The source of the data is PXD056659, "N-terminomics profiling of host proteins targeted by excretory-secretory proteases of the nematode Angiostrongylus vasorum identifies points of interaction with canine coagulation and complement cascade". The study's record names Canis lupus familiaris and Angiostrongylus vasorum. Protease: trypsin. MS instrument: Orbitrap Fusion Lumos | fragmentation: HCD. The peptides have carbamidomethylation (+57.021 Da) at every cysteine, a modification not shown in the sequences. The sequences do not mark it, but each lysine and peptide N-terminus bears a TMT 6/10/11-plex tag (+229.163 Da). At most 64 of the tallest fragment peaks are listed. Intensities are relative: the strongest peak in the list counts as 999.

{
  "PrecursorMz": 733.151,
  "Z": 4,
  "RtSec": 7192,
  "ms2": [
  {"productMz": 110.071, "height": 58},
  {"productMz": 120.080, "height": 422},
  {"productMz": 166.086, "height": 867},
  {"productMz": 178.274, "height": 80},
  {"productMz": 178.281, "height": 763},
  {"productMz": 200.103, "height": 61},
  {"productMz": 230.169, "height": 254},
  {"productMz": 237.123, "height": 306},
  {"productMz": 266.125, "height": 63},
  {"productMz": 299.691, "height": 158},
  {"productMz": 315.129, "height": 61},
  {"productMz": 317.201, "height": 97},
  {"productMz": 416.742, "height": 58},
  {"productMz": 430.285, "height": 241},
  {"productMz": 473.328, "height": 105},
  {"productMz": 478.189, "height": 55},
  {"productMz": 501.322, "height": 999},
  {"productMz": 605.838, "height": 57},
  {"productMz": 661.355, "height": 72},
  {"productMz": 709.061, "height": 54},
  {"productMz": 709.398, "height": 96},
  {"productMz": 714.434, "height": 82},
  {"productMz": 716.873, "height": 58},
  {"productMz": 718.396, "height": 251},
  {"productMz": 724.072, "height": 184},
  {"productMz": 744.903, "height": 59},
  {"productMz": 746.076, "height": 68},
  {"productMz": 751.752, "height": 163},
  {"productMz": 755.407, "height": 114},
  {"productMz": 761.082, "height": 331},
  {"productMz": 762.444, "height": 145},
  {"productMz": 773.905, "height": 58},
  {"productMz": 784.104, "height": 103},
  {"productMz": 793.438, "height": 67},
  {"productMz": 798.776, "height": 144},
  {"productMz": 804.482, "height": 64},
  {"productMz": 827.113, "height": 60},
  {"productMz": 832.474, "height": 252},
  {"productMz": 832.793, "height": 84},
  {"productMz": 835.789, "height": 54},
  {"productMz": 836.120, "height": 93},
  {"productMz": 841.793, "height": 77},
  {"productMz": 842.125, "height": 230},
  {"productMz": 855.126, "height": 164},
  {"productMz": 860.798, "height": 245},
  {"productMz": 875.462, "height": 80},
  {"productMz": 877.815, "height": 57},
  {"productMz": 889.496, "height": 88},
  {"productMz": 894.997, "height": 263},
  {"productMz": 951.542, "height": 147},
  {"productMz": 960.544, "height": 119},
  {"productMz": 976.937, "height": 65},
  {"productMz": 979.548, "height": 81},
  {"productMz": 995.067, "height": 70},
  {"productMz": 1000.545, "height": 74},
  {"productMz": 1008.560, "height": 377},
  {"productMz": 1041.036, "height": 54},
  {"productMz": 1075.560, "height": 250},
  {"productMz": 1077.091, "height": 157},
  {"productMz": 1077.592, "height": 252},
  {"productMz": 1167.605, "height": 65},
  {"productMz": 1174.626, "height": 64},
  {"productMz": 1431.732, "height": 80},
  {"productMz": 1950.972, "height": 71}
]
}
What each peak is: 166.086 (y1+) | 237.123 (y2+) | 317.201 (b1+) | 430.285 (b2+) | 501.322 (b3+) | 832.474 (b6+) | 1075.560 (b8+) | 1174.626 (b9+) | 1431.732 (b11+) | 894.997 (b12++) | 951.542 (b13++) | 1008.560 (b14++) | 1077.091 (b15++) | 718.396 (b15+++) | 761.082 (b16+++) | 798.776 (b17+++) | 841.793 (b18+++) | 860.798 (b19+++) | 1041.036 (y16-NH3++) | 473.328 (a3+) | 804.482 (a6+) | 200.103 (internal-AQ) | 266.125 (internal-HQ) | 315.129 (internal-AQD) | 478.189 (internal-YAQD) | 714.434 (internal-VQEK) | 110.071 (imm(H)) | 120.080 (imm(F)) | 230.169 (tag ion) | 1077.592 (b15++ M+1)
Candidate sequences: {"SLAPYAQDVQEKLNHQLEGLAF": 0.99}
Modifications: only the fixed ones
Chemical formula: C127[13C]8H211N31[15N]2O39
Bond coverage: 17 of 21
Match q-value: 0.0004
From protein: Apolipoprotein A-IV (APOA4, E2RE76)
Residues: 216-237
Termini: one end was not made by the enzyme
Order taken from the database: P4-A6, Q7-D8, Q10-E11